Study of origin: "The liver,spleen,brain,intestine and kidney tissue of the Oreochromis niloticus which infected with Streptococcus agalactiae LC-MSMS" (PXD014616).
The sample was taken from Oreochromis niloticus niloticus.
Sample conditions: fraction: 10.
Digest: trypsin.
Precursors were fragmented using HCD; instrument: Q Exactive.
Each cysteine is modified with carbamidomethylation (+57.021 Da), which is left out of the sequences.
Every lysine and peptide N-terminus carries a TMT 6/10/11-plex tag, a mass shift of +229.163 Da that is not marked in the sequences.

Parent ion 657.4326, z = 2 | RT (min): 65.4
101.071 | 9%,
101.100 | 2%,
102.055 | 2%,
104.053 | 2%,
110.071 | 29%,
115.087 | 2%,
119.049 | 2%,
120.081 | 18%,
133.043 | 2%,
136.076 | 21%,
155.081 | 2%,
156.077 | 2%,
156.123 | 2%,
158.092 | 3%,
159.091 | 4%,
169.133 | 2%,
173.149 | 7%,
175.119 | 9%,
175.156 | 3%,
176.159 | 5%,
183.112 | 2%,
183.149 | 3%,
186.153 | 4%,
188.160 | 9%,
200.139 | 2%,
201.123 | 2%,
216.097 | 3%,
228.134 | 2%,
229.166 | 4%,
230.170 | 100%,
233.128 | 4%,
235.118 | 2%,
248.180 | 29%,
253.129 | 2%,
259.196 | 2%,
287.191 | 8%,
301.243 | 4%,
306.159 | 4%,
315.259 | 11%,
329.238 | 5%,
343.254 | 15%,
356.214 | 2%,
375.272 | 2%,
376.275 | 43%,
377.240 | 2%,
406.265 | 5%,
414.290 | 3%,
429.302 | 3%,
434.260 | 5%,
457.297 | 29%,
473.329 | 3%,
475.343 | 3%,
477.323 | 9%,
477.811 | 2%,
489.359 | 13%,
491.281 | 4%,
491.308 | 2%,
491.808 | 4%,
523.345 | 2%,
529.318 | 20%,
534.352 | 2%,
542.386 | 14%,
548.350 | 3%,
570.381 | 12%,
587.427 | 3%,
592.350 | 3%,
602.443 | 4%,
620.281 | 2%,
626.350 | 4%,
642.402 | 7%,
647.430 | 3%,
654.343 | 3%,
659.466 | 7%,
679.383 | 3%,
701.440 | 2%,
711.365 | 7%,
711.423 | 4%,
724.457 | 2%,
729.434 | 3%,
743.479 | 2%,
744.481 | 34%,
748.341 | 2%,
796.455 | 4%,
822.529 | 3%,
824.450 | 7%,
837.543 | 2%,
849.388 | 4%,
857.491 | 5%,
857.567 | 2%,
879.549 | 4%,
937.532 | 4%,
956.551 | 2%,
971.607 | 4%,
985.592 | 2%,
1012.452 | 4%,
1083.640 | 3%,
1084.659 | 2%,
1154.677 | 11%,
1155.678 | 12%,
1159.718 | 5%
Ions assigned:
| m/z | ion |
|---|---|
| 376.275 | y(1) +K |
| 477.323 | y(2) +T |
| 647.430 | y(4) +GI |
| 744.481 | y(5) +P |
| 857.567 | y(6) +I |
| 971.607 | y(7) +N |
| 343.254 | b(1) +I |
| 457.297 | b(2) +N |
| 570.381 | b(3) +I |
| 724.457 | b(5) +PG |
| 837.543 | b(6) +I |
| 315.259 | a(1) |
| 429.302 | a(2) |
| 542.386 | a(3) |
| 230.170 | intact tag |
Ranking:
1. INIPGITK	0.99
Molecular formula: C55[13C]8H110N12[15N]2O15; Precursor mass error: +1.7 ppm; Cleavages seen: 7 of 7; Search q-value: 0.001; From protein: Tyrosine-protein kinase (SYK, I3JZ29); Residues: 291-298; Protein's organism: Oreochromis niloticus; Observed mass: 1312.851 Da; Order taken from the database: none
Likely co-fragmented peptide: GFGYGILK [z=2] - b(2) 434.260, y(2) 489.359, b(3) 491.281, y(3) 602.443, b(4) 654.343, y(4) 659.466, b(5) 711.365, y(5) 822.529, b(6) 824.450, y(6) 879.549, b(7) 937.532